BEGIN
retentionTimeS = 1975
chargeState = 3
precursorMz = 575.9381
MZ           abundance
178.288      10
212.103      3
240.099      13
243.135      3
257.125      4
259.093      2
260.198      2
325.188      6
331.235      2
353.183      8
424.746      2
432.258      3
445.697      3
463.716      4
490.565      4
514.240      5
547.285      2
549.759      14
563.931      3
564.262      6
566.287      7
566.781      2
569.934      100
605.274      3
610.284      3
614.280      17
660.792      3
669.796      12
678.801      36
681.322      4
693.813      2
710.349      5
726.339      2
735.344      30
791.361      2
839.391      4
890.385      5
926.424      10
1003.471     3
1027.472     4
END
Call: unassigned
Measured neutral mass: 1724.792 Da

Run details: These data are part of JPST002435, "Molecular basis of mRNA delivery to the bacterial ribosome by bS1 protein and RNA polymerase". Taxonomy: Escherichia coli. Sample details: fraction: peptide SEC fraction 11. Proteins were cut into peptides with trypsin. Precursors were fragmented using HCD; instrument: Orbitrap Fusion Lumos.